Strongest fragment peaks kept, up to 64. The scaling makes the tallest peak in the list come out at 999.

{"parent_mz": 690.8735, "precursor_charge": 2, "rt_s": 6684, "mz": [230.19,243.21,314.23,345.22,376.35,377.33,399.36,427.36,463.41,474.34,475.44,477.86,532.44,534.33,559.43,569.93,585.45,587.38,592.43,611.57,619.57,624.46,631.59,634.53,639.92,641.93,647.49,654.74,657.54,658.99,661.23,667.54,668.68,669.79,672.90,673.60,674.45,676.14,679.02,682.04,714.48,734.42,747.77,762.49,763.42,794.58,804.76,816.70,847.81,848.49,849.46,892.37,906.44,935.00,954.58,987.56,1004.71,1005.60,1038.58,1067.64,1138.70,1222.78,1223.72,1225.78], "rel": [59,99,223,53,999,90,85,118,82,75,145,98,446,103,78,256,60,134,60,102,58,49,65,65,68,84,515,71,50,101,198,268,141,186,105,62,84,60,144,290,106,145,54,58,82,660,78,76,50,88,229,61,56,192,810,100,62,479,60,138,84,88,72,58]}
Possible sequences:
1) LEALC(cam)FDGVK(tmt)	0.99
Formula: C59[13C]4H102N13[15N]O18S | Theoretical neutral mass: 1379.7322 Da | Precursor error: +0.2 ppm | Cleavages seen: 9 of 9 | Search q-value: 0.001 | Protein: Eukaryotic translation initiation factor 1A, Y-chromosomal (EIF1AY, O14602) | Protein's organism: Homo sapiens
Labelled peaks: 376.35 -> y1, 954.58 -> y6, 794.58 -> y5, 647.49 -> y4, 1005.60 -> b9, 532.44 -> y3, 682.04 -> precursor-H2O++, 569.93 -> y8++, 849.46 -> b7, 314.23 -> b3, 475.44 -> y2, 734.42 -> b6, 1067.64 -> y7, 587.38 -> b5, 427.36 -> b4, 534.33 -> y7++, 987.56 -> b9-H2O, 243.21 -> b2, 477.86 -> y6++, 377.33 -> y1 13C, 399.36 -> a4, 1138.70 -> y8, 559.43 -> a5, 634.53 -> y9++, 906.44 -> b8

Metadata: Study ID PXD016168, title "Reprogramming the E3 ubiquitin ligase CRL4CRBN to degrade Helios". The analysed material came from Homo sapiens. Conditions of this sample: run type: fraction series; strain: Jurkat; material: cells; health: T-cell acute lymphoblastic leukemia cell line; time: 4 hours; tmt channels: vehicle (DMSO) x3, ALV1 1 µM, ALV2 1 µM; fraction: 19. The sample was digested using trypsin. Precursors were fragmented using CID; instrument: Orbitrap Fusion Lumos. MS2 resolution: low (0.5 m/z tolerance).